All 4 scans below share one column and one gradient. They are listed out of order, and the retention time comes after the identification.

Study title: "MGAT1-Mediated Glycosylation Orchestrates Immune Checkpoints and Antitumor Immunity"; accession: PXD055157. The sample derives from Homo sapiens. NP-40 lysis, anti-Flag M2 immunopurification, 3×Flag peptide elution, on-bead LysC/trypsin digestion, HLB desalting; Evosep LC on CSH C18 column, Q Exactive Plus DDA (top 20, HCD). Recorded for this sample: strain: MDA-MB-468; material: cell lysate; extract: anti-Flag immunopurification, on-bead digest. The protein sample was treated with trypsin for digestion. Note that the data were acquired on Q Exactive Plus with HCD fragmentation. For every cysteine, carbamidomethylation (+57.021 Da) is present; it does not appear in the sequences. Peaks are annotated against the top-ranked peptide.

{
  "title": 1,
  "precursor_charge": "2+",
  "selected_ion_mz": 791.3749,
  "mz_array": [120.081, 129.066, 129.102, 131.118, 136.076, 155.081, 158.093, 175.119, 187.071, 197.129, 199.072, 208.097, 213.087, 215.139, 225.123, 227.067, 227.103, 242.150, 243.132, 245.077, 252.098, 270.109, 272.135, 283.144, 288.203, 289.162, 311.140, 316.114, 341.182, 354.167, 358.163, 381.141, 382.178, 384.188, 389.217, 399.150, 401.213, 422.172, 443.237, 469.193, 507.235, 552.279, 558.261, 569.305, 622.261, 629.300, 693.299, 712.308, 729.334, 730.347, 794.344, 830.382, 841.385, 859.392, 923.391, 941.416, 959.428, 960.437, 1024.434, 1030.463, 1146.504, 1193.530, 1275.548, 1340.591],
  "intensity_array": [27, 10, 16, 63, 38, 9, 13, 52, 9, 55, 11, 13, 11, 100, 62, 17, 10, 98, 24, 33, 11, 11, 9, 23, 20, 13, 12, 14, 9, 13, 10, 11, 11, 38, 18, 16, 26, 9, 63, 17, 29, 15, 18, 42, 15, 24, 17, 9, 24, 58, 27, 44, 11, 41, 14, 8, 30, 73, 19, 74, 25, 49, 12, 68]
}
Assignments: 242.150 (b2); 1030.463 (y9); 1340.591 (y11); 225.123 (b2-NH3); 175.119 (y1); 1193.530 (y10); 830.382 (y7); 569.305 (y5); 384.188 (y3-NH3); 136.076 (imm Y); 959.428 (y8); 120.081 (imm F); 401.213 (y3); 729.334 (y6); 283.144 (int. FY-CO); 389.217 (b3); 552.279 (b4); 158.093 (y1-NH3); 311.140 (int. FY); 382.178 (int. FYA); 227.103 (int. PE); 712.308 (y6-NH3); 941.416 (y8-H2O)
Plausible peptides:
1. LQFYAETCPAPER (secure)
Retention time: 14.0 min

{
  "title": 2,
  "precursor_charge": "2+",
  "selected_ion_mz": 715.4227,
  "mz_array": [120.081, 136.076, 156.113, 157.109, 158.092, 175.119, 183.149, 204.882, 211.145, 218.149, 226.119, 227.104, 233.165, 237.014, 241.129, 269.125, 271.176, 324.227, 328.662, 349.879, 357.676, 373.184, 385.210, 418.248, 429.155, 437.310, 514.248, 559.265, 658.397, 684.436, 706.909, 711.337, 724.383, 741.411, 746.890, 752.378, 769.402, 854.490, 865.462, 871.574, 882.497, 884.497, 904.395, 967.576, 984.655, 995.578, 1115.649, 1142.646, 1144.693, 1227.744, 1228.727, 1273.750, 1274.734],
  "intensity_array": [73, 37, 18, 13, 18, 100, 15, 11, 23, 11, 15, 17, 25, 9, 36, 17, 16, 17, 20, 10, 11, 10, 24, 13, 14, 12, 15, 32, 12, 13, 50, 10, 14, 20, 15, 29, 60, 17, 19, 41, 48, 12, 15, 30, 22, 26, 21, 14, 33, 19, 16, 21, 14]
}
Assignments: 175.119 (y1); 120.081 (imm F); 769.402 (b6); 706.909 (p-NH3++); 882.497 (b7); 871.574 (y7); 1144.693 (y9); 559.265 (b4); 967.576 (a8); 752.378 (b6-NH3); 995.578 (b8); 385.210 (b6++); 211.145 (int. LP); 984.655 (y8); 1273.750 (y10); 741.411 (a6); 328.662 (b5++); 865.462 (b7-NH3); 158.092 (y1-NH3); 854.490 (a7); 324.227 (int. LPL); 269.125 (b2-NH3); 271.176 (y2-NH3); 183.149 (int. LP-CO); 429.155 (b3-NH3); 1142.646 (b9); 157.109 (y1-H2O); 418.248 (y3-NH3); 437.310 (int. LPLI)
Plausible peptides:
1. RECLPLIIFLR (secure)
Retention time: 46.5 min

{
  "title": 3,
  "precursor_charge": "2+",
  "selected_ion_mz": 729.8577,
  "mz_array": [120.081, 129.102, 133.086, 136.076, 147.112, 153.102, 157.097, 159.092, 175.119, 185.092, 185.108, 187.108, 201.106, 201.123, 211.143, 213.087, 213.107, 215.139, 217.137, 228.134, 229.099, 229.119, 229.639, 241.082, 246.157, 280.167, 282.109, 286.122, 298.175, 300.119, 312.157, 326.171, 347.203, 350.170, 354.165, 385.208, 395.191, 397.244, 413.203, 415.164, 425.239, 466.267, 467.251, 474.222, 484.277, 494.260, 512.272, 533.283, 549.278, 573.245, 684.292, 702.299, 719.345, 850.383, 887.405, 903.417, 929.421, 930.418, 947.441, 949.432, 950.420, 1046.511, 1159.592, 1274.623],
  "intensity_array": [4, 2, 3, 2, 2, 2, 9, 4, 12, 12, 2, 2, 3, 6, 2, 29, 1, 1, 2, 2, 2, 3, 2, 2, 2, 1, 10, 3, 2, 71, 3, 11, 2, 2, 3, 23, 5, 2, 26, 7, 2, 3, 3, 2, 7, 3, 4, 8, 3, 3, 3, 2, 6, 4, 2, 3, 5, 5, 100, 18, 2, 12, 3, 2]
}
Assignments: 947.441 (y8); 300.119 (b3); 213.087 (int. PD); 413.203 (b4); 385.208 (a4); 185.092 (b2); 1046.511 (y9); 175.119 (y1); 326.171 (int. PDL); 282.109 (b3-H2O); 157.097 (a2); 533.283 (y4); 484.277 (a5); 415.164 (int. PMGE); 719.345 (y6); 201.123 (int. DL-CO); 930.418 (y8-NH3); 395.191 (b4-H2O); 929.421 (y8-H2O); 850.383 (y7); 159.092 (imm W); 512.272 (b5); 229.119 (int. DL); 494.260 (b5-H2O); 1159.592 (y10); 201.106 (int. PM-CO); 286.122 (int. PMG); 246.157 (y2); 474.222 (y8++); 1274.623 (y11); 229.099 (int. PM); 425.239 (int. PDLV); 347.203 (y3)
Plausible peptides:
1. SPDLVPMGEWTAR (secure)
Retention time: 32.4 min

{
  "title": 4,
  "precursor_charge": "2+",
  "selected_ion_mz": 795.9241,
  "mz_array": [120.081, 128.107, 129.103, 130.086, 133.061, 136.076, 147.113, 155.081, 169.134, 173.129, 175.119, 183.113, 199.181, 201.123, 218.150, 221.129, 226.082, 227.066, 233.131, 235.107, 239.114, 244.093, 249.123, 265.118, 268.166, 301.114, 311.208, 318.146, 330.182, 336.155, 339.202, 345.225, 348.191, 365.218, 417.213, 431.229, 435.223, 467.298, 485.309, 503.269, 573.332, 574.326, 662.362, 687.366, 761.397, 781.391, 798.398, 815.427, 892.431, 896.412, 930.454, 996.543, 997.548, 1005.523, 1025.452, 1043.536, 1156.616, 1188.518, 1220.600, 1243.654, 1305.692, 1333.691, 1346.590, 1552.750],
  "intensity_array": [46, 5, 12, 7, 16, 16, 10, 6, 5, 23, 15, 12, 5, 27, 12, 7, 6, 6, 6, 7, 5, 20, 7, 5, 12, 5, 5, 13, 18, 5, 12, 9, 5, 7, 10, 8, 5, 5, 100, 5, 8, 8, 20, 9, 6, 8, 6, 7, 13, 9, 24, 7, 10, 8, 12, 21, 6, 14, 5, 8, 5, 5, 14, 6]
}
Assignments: 485.309 (y5); 120.081 (imm F); 201.123 (b2); 930.454 (y9); 173.129 (a2); 1043.536 (y10); 244.093 (int. DQ); 330.182 (b3-H2O); 318.146 (int. TFS-H2O); 218.150 (y2); 183.113 (b2-H2O); 268.166 (int. PGL); 339.202 (int. PGLA); 129.103 (y1-H2O); 417.213 (b4-H2O); 147.113 (y1); 687.366 (y7); 1243.654 (y12); 235.107 (int. FS); 815.427 (y8); 249.123 (int. TF); 221.129 (int. TF-CO); 130.086 (y1-NH3); 155.081 (int. PG); 1156.616 (y11); 798.398 (y8-NH3); 336.155 (int. TFS); 348.191 (b3); 435.223 (b4)
Plausible peptides:
1. VTFSLLDQSDPGLAK (secure)
Retention time: 35.8 min